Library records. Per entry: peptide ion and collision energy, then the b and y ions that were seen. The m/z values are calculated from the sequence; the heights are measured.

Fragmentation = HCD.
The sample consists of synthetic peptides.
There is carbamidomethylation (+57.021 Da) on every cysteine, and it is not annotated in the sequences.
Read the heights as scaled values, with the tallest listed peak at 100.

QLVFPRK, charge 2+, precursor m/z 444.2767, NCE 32
147.113 9 y1
242.150 12 b2
274.171 11 y4(2+)
303.214 4 y2
323.705 5 y5(2+)
341.218 6 b3
371.224 43 b6(2+)
380.247 3 y6(2+)
400.267 83 y3
547.335 80 y4
646.404 100 y5
741.441 1 b6
759.488 10 y6

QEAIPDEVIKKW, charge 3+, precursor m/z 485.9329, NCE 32
205.097 9 y1
258.108 5 b2
287.689 3 y4(2+)
329.146 7 b3
333.192 24 y2
337.223 5 y5(2+)
401.745 5 y6(2+)
442.230 5 b4
459.258 4 y7(2+)
461.287 18 y3
507.785 100 y8(2+)
564.327 3 y9(2+)
574.371 19 y4
626.351 5 b11(2+)
673.440 9 y5
802.482 10 y6
917.509 12 y7
1014.562 8 y8

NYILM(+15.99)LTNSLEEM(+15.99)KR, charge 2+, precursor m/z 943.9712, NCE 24
278.114 100 b2
391.198 100 b3
748.876 50 y12(2+)
805.418 50 y13(2+)
1022.494 50 y8
1123.541 100 y9
1236.625 50 y10
1383.661 50 y11
1496.745 50 y12

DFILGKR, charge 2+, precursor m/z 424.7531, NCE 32
175.119 17 y1
237.163 3 y4(2+)
263.103 44 b2
293.705 10 y5(2+)
303.214 2 y2
360.235 44 y3
367.240 5 y6(2+)
376.187 7 b3
473.319 100 y4
586.404 61 y5

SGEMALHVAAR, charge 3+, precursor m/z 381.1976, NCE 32
145.061 36 b2
175.119 26 y1
246.156 7 y2
274.103 10 b3
277.164 88 y5(2+)
317.193 51 y3
333.706 21 y6(2+)
369.224 21 y7(2+)
416.262 90 y4
434.745 19 y8(2+)
499.266 3 y9(2+)
527.777 6 y10(2+)
553.320 100 y5
666.405 40 y6
737.442 37 y7
868.482 11 y8

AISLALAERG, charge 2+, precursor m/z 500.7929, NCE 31
185.128 30 b2
232.140 4 y2
272.160 27 b3
361.183 7 y3
385.245 4 b4
432.220 27 y4
456.282 5 b5
545.304 39 y5
616.341 67 y6
729.425 18 y7
816.457 100 y8

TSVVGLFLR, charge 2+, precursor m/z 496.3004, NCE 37
175.119 20 y1
189.087 27 b2
288.155 8 b3
288.203 4 y2
435.271 10 y3
548.355 9 y4
605.377 100 y5
704.445 87 y6
803.514 30 y7
890.546 7 y8

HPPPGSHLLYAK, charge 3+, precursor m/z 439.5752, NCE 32
147.113 31 y1
218.150 32 y2
235.119 64 b2
287.143 11 b6(2+)
332.172 3 b3
355.672 37 b7(2+)
372.724 8 y6(2+)
381.213 30 y3
412.214 32 b8(2+)
416.240 3 y7(2+)
444.751 4 y8(2+)
468.756 20 b9(2+)
486.246 2 b5
493.277 61 y9(2+)
494.297 30 y4
541.803 100 y10(2+)
550.288 3 b10(2+)
573.278 18 b6
590.330 20 y11(2+)
607.381 21 y5
710.337 9 b7
744.440 4 y6
823.421 2 b8
831.472 2 y7
888.494 7 y8
936.505 7 b9
985.547 31 y9
1082.599 8 y10

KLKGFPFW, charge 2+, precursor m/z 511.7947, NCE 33
205.097 100 y1
242.186 9 b2
336.216 41 b6(2+)
352.166 37 y2
370.281 12 b3
409.750 22 b7(2+)
427.303 4 b4
449.218 44 y3
574.371 49 b5
596.287 2 y4
671.424 15 b6
781.403 18 y6
818.492 87 b7
894.487 16 y7

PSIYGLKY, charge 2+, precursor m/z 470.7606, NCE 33
182.081 58 y1
185.092 100 b2
298.176 35 b3
310.176 98 y2
423.260 9 y3
461.239 6 b4
480.282 37 y4
518.261 16 b5
631.345 15 b6
643.345 80 y5
756.429 38 y6
843.461 94 y7

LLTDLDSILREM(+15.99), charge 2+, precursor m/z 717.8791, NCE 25
166.053 17 y1
227.175 100 b2
295.096 22 y2
328.223 27 b3
443.250 48 b4
451.197 76 y3
496.758 6 y8(2+)
554.271 1 y9(2+)
556.334 23 b5
564.281 84 y4
570.835 2 b10(2+)
604.795 41 y10(2+)
635.356 4 b11(2+)
661.337 15 y11(2+)
671.361 19 b6
677.365 28 y5
758.393 14 b7
764.397 58 y6
871.477 13 b8
879.424 100 y7
984.561 7 b9
992.508 31 y8
1107.535 36 y9
1140.662 19 b10
1208.583 98 y10
1269.705 9 b11
1321.667 4 y11